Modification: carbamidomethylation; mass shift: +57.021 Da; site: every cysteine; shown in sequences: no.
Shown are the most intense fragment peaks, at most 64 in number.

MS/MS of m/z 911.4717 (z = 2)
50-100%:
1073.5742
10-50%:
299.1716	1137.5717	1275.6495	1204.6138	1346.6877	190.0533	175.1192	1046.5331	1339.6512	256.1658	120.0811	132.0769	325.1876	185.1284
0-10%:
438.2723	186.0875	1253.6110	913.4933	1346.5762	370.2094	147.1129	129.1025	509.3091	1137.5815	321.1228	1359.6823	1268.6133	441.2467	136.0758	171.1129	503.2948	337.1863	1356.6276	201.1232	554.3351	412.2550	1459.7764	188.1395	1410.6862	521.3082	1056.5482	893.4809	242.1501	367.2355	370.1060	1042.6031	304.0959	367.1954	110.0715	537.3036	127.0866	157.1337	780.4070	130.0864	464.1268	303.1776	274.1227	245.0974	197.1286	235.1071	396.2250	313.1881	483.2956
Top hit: LGQLAAMPM[Oxidation]LNYTVQR (firm, 99%)
Modifications: oxidation on M9 | Molecular formula: C79H132N22O23S2 | Mass error: +0.6 ppm | Backbone bonds with an ion: 11 of 15 | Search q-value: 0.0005 | Neutral mass: 1820.929 Da | Order not fixed by the main ion series: L1-G2, P8-M9, N11-Y12, T13-V14
Fragment matches: 1073.57 = y9-CH4SO, 299.17 = b3, 1137.57 = y9, 1275.65 = y11-CH4SO, 1204.61 = y10-CH4SO, 1346.69 = y12-CH4SO, 175.12 = y1, 1339.65 = y11, 256.17 = internal-LAA, 370.21 = internal-GQLA, 1268.61 = y10, 136.08 = immonium Y, 171.11 = b2, 503.29 = y4, 554.34 = b6, 412.26 = b4, 1459.78 = y13-CH4SO, 1410.69 = y12, 893.48 = y7, 537.30 = b6-NH3, 780.41 = y6, 303.18 = y2, 274.12 = internal-AAM, 313.19 = internal-QLA, 483.30 = b5

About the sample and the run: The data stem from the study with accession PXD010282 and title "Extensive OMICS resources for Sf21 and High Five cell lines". The study covers Spodoptera frugiperda and Trichoplusia ni. Protease for the digest: trypsin. Processing: isotope clusters collapsed and converted to charge 1; other peaks left as measured.